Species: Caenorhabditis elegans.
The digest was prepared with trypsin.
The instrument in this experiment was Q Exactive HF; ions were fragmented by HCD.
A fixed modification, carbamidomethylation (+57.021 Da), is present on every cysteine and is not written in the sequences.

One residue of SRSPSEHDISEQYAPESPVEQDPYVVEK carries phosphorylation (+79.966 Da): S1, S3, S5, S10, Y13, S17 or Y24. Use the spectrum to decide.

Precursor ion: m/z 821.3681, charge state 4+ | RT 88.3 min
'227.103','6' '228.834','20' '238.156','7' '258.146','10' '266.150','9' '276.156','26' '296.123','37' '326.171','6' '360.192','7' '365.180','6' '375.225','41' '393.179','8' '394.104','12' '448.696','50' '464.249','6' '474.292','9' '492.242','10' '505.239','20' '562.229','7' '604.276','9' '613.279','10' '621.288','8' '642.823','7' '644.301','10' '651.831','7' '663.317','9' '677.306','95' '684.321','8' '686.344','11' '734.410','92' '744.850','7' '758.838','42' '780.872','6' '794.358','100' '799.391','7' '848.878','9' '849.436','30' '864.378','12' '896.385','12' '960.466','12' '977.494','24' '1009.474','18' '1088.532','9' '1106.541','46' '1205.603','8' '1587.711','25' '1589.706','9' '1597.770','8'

The answer is S17, corresponding to SRSPSEHDISEQYAPES[+79.9663]PVEQDPYVVEK. b13++ at 758.838, b14++ at 794.358 and b14 at 1587.711 can be explained by S17 but not by Y13. Ion(s) b12++ at 677.306, b13++ at 758.838 and b14++ at 794.358: match for S17, no match for S10. It is S17, and not Y24, that fits y6 at 734.410, y7 at 849.436 and y9 at 1106.541.

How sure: 99%
Peaks accounted for: 227.103 internal PE, 258.146 y2-H2O, 276.156 y2, 326.171 internal PVE, 360.192 internal PYV, 375.225 y3, 394.104 internal PES[+79.9663], 448.696 b8++, 474.292 y4, 505.239 b9++, 604.276 b11-H2O++, 613.279 b11++, 642.823 y11-H2O++, 644.301 b6, 651.831 y11++, 677.306 b12++, 686.344 y12-H3PO4++, 734.410 y6, 758.838 b13++, 794.358 b14++, 799.391 y14-H3PO4++, 849.436 y7, 896.385 b8, 960.466 y8-NH3, 977.494 y8, 1009.474 b9, 1088.532 y9-H2O, 1106.541 y9, 1205.603 y10, 1587.711 b14, 1589.706 y27-NH3++, 1597.770 y14-H3PO4